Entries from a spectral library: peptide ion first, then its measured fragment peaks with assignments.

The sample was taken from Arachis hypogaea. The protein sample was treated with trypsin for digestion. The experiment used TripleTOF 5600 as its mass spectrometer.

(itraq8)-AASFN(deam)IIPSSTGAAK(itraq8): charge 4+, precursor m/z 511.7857
mz 130.075 intensity 26 / mz 136.076 intensity 25 / mz 141.102 intensity 27 / mz 143.104 intensity 24 / mz 145.105 intensity 17 / mz 153.109 intensity 22 / mz 157.101 intensity 19 / mz 159.101 intensity 16 /
mz 161.109 intensity 16 / mz 163.104 intensity 23 / mz 185.091 intensity 24 / mz 187.085 intensity 19 / mz 201.122 intensity 30 / mz 201.185 intensity 65 / mz 203.184 intensity 16 / mz 207.121 intensity 16 /
mz 219.188 intensity 34 / mz 219.201 intensity 30 / mz 221.200 intensity 21 / mz 230.131 intensity 27 / mz 305.194 intensity 18 / mz 305.219 intensity 25 / mz 342.198 intensity 17 / mz 344.157 intensity 11 /
mz 346.205 intensity 14 / mz 348.194 intensity 16 / mz 355.168 intensity 12 / mz 362.230 intensity 16 / mz 376.252 intensity 65 "b1" / mz 388.262 intensity 11 / mz 390.296 intensity 13 / mz 418.294 intensity 32 /
mz 420.251 intensity 11 / mz 447.291 intensity 40 "b2" / mz 451.297 intensity 22 / mz 451.318 intensity 100 "y1" / mz 461.318 intensity 14 / mz 475.288 intensity 11 / mz 481.243 intensity 15 / mz 491.280 intensity 27 /
mz 505.320 intensity 12 "y2-NH3" / mz 516.294 intensity 27 / mz 516.320 intensity 21 / mz 522.332 intensity 21 / mz 522.363 intensity 35 "y2" / mz 534.320 intensity 38 "b3" / mz 536.251 intensity 11 / mz 538.346 intensity 17 /
mz 548.350 intensity 16 / mz 565.383 intensity 15 / mz 586.314 intensity 17 / mz 619.365 intensity 19 / mz 621.425 intensity 12 / mz 645.397 intensity 11 / mz 647.357 intensity 11 / mz 650.412 intensity 30 "y4" /
mz 653.365 intensity 16 / mz 653.413 intensity 11 / mz 677.493 intensity 16 / mz 687.377 intensity 11 / mz 712.360 intensity 9 / mz 732.447 intensity 16 / mz 763.460 intensity 9 / mz 796.392 intensity 24 /
mz 796.430 intensity 35 "b5" / mz 803.478 intensity 11 / mz 820.426 intensity 9 / mz 837.497 intensity 11 / mz 899.589 intensity 15 / mz 908.500 intensity 9 "y7-NH3" / mz 909.500 intensity 19 "b6" / mz 911.472 intensity 11 /
mz 926.501 intensity 8 / mz 926.576 intensity 6 / mz 1022.580 intensity 41 "b7" / mz 1063.677 intensity 14 / mz 1081.574 intensity 6 / mz 1107.604 intensity 5 / mz 1415.780 intensity 9
Probability correct: 0.98

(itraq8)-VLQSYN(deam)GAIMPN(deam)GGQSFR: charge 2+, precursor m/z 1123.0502
mz 139.087 intensity 4 / mz 141.096 intensity 4 / mz 143.107 intensity 7 / mz 145.097 intensity 4 / mz 145.110 intensity 4 / mz 147.110 intensity 6 / mz 159.096 intensity 3 / mz 163.102 intensity 6 /
mz 167.083 intensity 3 / mz 175.120 intensity 7 "y1" / mz 201.181 intensity 7 / mz 203.185 intensity 4 / mz 219.193 intensity 5 / mz 221.191 intensity 3 / mz 255.087 intensity 7 / mz 304.221 intensity 5 /
mz 305.212 intensity 12 "tag ion" / mz 376.269 intensity 4 / mz 376.287 intensity 11 "a1" / mz 392.194 intensity 3 "y3-NH3" / mz 403.274 intensity 5 / mz 404.274 intensity 58 "b1" / mz 404.295 intensity 9 / mz 404.302 intensity 4 /
mz 451.316 intensity 6 / mz 516.365 intensity 3 / mz 517.340 intensity 6 / mz 517.353 intensity 9 / mz 517.363 intensity 6 "b2" / mz 517.375 intensity 12 / mz 520.235 intensity 3 / mz 524.204 intensity 3 /
mz 534.371 intensity 4 / mz 537.273 intensity 4 "y4" / mz 568.302 intensity 3 / mz 586.225 intensity 3 / mz 591.345 intensity 4 / mz 594.297 intensity 4 "y5" / mz 617.409 intensity 3 / mz 617.442 intensity 5 /
mz 633.303 intensity 4 "y6-H2O" / mz 634.282 intensity 4 "y6-NH3" / mz 645.424 intensity 15 "b3" / mz 645.450 intensity 3 / mz 651.319 intensity 100 "y6" / mz 652.339 intensity 10 / mz 689.397 intensity 4 / mz 703.337 intensity 3 /
mz 706.321 intensity 3 / mz 714.447 intensity 3 "b4-H2O" / mz 732.440 intensity 11 / mz 748.336 intensity 7 "y7-H2O" / mz 749.306 intensity 3 "y7-NH3" / mz 766.329 intensity 8 / mz 766.366 intensity 7 / mz 802.506 intensity 3 /
mz 803.376 intensity 3 / mz 828.387 intensity 3 / mz 846.382 intensity 11 "y8-NH3" / mz 863.384 intensity 12 / mz 863.405 intensity 39 "y8" / mz 867.530 intensity 3 / mz 877.507 intensity 6 "b5-H2O" / mz 895.532 intensity 6 "b5" /
mz 977.401 intensity 4 "y9-NH3" / mz 980.055 intensity 5 / mz 980.515 intensity 4 / mz 994.416 intensity 11 / mz 994.461 intensity 7 / mz 995.436 intensity 8 / mz 1009.493 intensity 3 / mz 1010.480 intensity 5 /
mz 1010.515 intensity 14 / mz 1010.547 intensity 24 "b6" / mz 1010.586 intensity 6 / mz 1067.563 intensity 8 "b7" / mz 1075.544 intensity 4 / mz 1076.589 intensity 3 / mz 1107.521 intensity 5 "y10" / mz 1110.617 intensity 7 /
mz 1138.572 intensity 7 / mz 1138.611 intensity 14 "b8" / mz 1178.556 intensity 5 "y11" / mz 1235.559 intensity 35 / mz 1235.595 intensity 15 "y12" / mz 1235.623 intensity 7 / mz 1237.592 intensity 4 / mz 1251.680 intensity 19 "b9" /
mz 1251.739 intensity 5 / mz 1252.702 intensity 10 / mz 1350.585 intensity 5 "y13" / mz 1350.681 intensity 3 / mz 1351.609 intensity 8 / mz 1382.675 intensity 15 / mz 1382.732 intensity 13 "b10" / mz 1383.796 intensity 3 /
mz 1529.822 intensity 3 / mz 1719.891 intensity 3 / mz 2227.071 intensity 21 / mz 2244.199 intensity 63
Probability correct: 0.99